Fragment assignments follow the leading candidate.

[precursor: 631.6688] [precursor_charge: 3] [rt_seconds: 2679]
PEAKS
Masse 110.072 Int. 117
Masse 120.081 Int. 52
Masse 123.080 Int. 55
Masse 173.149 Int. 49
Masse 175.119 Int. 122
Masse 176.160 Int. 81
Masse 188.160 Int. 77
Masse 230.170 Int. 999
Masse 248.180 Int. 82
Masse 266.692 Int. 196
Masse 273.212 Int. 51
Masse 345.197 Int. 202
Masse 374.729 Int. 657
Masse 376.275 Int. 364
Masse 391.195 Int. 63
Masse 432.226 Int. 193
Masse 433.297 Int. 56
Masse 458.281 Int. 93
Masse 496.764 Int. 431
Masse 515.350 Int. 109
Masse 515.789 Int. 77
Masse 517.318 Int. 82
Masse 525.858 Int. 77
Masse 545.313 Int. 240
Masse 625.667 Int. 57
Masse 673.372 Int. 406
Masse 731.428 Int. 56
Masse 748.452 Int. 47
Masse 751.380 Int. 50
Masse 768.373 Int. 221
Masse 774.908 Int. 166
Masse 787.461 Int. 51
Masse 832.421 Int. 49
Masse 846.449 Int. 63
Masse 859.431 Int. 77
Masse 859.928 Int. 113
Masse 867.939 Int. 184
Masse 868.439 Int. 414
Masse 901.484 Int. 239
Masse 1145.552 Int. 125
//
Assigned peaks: y1 +K[+229.1629] 376.275, y2(2+) +R 266.692, y4 +SE 748.452, y4(2+) 374.729, y6(2+) +ED 496.764, y11(2+) 774.908, b1 +[+229.1629]-D 345.197, b2 +S 432.226, b3 +I 545.313, b4 +Q 673.372, b6 +LD 901.484, b8 +ED 1145.552, y2-NH3 515.350, y4-NH3 731.428, y5-NH3 846.449, a3 517.318, precursor-H2O(3+) 625.667, tag ion 230.170
Shortlist: {"[+229.1629]-DSIQLDEDSERK[+229.1629]": "99%"}
Modifications: a TMT 6/10/11-plex tag on the N-terminus and a TMT 6/10/11-plex tag on K12 | Elemental formula: C73[13C]8H135N19[15N]2O30 | Share of listed intensity explained: 68% | From protein: Cullin associated and neddylation dissociated 2 (putative) (CAND2, A0A3Q2HDN1) | Location: 37-48 | Precursor neutral mass: 1891.985 Da | Order taken from the database: L5-D6, E7-D8, S9-E10

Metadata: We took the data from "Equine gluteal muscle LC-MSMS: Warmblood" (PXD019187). Taxonomy: Equus caballus. Sample conditions: strain: Warmblood; material: gluteus medius muscle; mixed groups: myofibrillar myopathy and control horses in one TMT10 set; extract: RIPA buffer protein extract, tryptic peptides. Proteins were cut into peptides with trypsin. Note that the instrument was Q Exactive HF.